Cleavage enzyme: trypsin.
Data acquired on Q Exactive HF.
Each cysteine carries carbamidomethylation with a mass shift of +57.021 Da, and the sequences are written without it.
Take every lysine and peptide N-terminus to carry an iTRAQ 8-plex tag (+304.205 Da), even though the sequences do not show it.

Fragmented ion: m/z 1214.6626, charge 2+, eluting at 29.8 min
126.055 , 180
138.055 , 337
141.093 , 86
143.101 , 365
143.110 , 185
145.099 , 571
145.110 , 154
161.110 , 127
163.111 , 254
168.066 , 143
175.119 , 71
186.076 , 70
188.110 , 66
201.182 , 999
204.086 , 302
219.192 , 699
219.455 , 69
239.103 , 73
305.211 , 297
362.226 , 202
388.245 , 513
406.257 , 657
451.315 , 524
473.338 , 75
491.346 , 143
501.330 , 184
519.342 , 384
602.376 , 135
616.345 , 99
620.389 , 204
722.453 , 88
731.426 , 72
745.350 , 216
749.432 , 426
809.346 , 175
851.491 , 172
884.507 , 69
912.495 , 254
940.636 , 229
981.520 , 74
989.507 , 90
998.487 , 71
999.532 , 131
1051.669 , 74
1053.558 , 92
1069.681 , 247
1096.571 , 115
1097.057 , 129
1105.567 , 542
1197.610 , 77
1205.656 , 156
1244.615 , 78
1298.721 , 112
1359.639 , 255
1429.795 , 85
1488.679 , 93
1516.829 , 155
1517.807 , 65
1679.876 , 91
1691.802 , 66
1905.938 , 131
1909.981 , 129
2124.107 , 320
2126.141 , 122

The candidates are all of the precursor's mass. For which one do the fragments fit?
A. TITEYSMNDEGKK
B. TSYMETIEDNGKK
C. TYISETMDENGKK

A = TITEYSMNDEGKK. Matched fragment ions of the b and y series: 17 for A, 5 for B and 7 for C.

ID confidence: high
Explained peaks: 305.211 -> cleaved tag | 406.257 -> b1 | 451.315 -> y1 | 491.346 -> a2 | 501.330 -> b2-H2O | 519.342 -> b2 | 602.376 -> b3-H2O | 620.389 -> b3 | 731.426 -> b4-H2O | 749.432 -> b4 | 912.495 -> b5 | 940.636 -> y3 | 981.520 -> b6-H2O | 989.507 -> b12^2+ | 999.532 -> b6 | 1051.669 -> y4-H2O | 1069.681 -> y4 | 1205.656 -> precursor-H2O^2+ | 1244.615 -> b8 | 1359.639 -> b9 | 1429.795 -> y7 | 1488.679 -> b10 | 1516.829 -> y8 | 1679.876 -> y9 | 1909.981 -> y11